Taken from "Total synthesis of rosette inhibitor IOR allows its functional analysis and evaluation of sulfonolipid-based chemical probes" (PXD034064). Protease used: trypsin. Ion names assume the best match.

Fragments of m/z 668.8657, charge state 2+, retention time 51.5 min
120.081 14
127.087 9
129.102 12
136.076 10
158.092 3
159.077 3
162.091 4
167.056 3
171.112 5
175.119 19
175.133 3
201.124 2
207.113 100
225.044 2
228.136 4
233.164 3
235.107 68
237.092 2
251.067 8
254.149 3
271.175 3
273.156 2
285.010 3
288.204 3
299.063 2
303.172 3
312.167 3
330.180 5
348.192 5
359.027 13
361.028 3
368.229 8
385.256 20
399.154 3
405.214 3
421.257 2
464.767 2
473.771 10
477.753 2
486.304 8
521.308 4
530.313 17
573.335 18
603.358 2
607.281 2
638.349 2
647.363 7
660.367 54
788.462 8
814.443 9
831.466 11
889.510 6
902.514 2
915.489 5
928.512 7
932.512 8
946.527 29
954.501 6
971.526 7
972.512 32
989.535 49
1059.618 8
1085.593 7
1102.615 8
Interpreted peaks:
* 175.119 = y1 +R
* 288.204 = y2 +L
* 385.256 = y3 +P
* 486.304 = y4 +T
* 573.335 = y5 +S
* 660.367 = y6 +S
* 831.466 = y7 +K[+43.0058]
* 932.512 = y8 +T
* 989.535 = y9 +G
* 1102.615 = y10 +I
* 235.107 = b2 +SF
* 348.192 = b3 +I
* 405.214 = b4 +G
* 158.092 = y1-NH3
* 271.175 = y2-NH3
* 368.229 = y3-NH3
* 814.443 = y7-NH3
* 915.489 = y8-NH3
* 971.526 = y9-H2O
* 972.512 = y9-NH3
* 1085.593 = y10-NH3
* 330.180 = b3-H2O
* 207.113 = a2
* 159.077 = internal GT
* 171.112 = internal IG
* 273.156 = internal TK[+43.0058]
* 120.081 = Imm-F
Putative IDs:
* SFIGTK[+43.0058]SSTPLR [high]
Mods: carbamylation on K6 | Chemical formula: C58H97N17O19 | Precursor mass error: +1.6 ppm | Intensity explained: 69% | Organism: Echinicola pacifica | Order not fixed by the main ion series: S1-F2